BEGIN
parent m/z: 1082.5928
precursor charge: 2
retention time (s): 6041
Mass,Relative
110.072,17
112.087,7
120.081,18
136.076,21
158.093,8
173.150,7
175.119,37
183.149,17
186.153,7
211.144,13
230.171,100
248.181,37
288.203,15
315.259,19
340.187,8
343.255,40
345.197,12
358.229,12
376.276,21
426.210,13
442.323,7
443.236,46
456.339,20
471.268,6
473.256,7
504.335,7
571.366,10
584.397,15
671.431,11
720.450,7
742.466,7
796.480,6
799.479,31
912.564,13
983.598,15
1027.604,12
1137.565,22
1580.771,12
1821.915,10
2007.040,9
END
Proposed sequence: (tmt)-LLQSAGLDFSAFLEPGNR
Assignment confidence: 90%
Alternatives: none
PTMs: a TMT 6/10/11-plex tag on the N-terminus
Monoisotopic mass: 2163.1527 Da
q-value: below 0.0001
Protein: ATP phosphoribosyltransferase (hisG, Q31Q54)
Protein's organism: Synechococcus elongatus
Residues whose order the peaks leave open: G6-L7, F9-E14, P15-N17
Assignments: 175.119 y1, 443.236 y4, 1137.565 y10, 1580.771 y15, 1821.915 y17, 343.255 b1, 456.339 b2, 584.397 b3, 671.431 b4, 742.466 b5, 912.564 b7, 1027.604 b8, 158.093 y1-NH3, 426.210 y4-NH3, 315.259 a1, 340.187 internal LEP, 112.087 immonium R-NH3, 120.081 immonium F, 230.171 whole tag

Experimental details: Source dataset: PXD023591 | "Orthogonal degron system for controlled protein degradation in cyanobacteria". The biological source of the sample is Synechococcus elongatus PCC 7942 = FACHB-805. Acetone precipitation, TFE-assisted reduction/alkylation, trypsin/LysC digestion, C18 StageTip cleanup, TMT labelling and pooling; nanoLC C18 125-min gradient on Q Exactive HF-X, top-15 HCD DDA. The sample: strain: PCC 7942; method: TMT labelling, nanoLC-MS/MS Q Exactive HF-X, HCD DDA; mixed conditions: uninduced, 2 h induced, 4 h induced degron system (3 replicates each). For digestion, trypsin was used.